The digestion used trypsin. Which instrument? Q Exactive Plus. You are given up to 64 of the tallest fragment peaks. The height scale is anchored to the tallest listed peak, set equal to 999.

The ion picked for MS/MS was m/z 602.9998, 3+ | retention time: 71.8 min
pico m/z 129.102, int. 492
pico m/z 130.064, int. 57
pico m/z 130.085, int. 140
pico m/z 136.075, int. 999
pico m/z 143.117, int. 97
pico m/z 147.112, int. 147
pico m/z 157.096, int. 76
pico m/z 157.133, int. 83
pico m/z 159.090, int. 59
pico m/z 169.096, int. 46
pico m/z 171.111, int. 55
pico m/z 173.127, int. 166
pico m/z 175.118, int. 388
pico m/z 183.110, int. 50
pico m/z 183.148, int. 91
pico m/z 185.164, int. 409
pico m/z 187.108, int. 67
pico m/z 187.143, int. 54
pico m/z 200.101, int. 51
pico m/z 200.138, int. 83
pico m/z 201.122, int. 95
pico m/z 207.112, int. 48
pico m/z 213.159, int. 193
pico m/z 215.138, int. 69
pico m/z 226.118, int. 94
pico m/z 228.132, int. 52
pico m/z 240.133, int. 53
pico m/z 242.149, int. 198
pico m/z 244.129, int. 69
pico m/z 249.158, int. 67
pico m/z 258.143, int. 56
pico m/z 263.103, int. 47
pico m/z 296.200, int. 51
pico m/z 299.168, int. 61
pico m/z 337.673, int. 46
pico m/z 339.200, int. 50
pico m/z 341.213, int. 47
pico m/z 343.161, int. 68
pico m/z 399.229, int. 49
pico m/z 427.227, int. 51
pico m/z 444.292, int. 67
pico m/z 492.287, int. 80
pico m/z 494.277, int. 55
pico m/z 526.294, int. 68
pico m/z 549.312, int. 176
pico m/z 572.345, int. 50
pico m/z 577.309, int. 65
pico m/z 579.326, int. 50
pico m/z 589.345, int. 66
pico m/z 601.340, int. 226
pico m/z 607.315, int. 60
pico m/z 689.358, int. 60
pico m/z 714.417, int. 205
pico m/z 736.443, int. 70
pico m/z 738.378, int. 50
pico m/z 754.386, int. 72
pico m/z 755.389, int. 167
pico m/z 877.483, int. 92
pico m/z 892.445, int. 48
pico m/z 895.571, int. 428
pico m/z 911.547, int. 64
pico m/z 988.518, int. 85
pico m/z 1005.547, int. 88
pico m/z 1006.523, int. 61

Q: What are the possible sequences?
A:
* VGAAQVYIQYLNQALR [firm, 99%]

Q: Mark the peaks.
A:
- 136.075: immonium Y
- 129.102: a2
- 175.118: y1
- 601.340: y5
- 714.417: y6
- 242.149: internal IQ
- 877.483: y7
- 1005.547: y8
- 988.518: y8-NH3
- 200.138: a3
- 157.096: b2
- 526.294: b6
- 299.168: b4
- 689.358: b7
- 228.132: b3
- 427.227: b5
- 200.101: internal AQ
- 399.229: a5

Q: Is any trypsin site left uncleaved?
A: Missed sites: 0.

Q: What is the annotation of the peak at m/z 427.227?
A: The ion b5 gives the peak at m/z 427.227; it corresponds to the first 5 residues (VGAAQ), charge 1+.